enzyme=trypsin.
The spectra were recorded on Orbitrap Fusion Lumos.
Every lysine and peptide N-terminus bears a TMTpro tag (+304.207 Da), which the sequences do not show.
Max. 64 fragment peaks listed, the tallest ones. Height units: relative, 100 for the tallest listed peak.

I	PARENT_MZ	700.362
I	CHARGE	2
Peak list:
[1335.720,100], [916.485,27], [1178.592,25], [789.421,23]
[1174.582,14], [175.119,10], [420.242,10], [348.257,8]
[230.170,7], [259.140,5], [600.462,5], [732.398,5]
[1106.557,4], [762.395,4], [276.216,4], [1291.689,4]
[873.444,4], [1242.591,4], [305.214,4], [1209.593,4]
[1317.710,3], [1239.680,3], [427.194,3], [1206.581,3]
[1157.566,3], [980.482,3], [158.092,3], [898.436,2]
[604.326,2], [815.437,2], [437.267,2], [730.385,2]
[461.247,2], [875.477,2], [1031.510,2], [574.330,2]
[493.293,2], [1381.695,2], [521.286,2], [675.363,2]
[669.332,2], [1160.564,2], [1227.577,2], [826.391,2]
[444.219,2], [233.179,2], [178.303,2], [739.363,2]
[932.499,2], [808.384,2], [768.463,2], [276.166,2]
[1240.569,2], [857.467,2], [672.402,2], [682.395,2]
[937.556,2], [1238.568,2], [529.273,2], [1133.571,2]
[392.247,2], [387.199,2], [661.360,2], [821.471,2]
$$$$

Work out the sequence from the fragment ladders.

The neutral mass of the precursor (m/z 700.362, 2+) is 1398.709 Da.

Starting from water plus a proton (19.018), the y series reads from the C-terminus:
y1 175.119: +156.101 = R
y2 276.166: +101.047 = T
y4 461.247: +185.081 = a gap, perhaps A + N, or G + Q
y5 574.330: +113.083 = L/I
y6 661.360: +87.030 = S
y7 732.398: +71.038 = A
y9 980.482: +248.084 = a gap, perhaps M(+15.99) + T
Between the last y ion and the whole peptide (MH+): 419.23 = D with the terminal +304.21

b ions in order from the N-terminus, measured from a proton (1.007):
b1 420.242: +419.235 = D with the terminal +304.21
b2 521.286: +101.044 = T
b4 739.363: +218.077 = a gap, perhaps A + M(+15.99), or M + S
b5 826.391: +87.028 = S

Joining the ladders at b 521.286 and y 732.398: 147.04 = M(+15.99)

The steps fix DTM(+15.99)ASL(185.081 Da)TR, where a mass stands for residues that they leave open. L = Leu or Ile.

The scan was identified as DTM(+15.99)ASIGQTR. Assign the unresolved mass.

- GQ: calculated 185.080, observed 185.081
Total: 1398.710 Da calculated, 1398.709 Da from the precursor.

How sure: 99%
Annotation:
m/z 158.092: y1-NH3
m/z 175.119: y1
m/z 259.140: y2-NH3
m/z 276.166: y2
m/z 305.214: whole tag
m/z 387.199: y3-NH3
m/z 392.247: a1
m/z 420.242: b1
m/z 444.219: y4-NH3
m/z 461.247: y4
m/z 493.293: a2
m/z 521.286: b2
m/z 574.330: y5
m/z 604.326: b3-CH4SO
m/z 661.360: y6
m/z 675.363: b4-CH4SO
m/z 732.398: y7
m/z 739.363: b4
m/z 762.395: b5-CH4SO
m/z 808.384: b5-H2O
m/z 815.437: y8-CH4SO
m/z 826.391: b5
m/z 875.477: b6-CH4SO
m/z 916.485: y9-CH4SO
m/z 932.499: b7-CH4SO
m/z 980.482: y9
m/z 1106.557: b8-H2O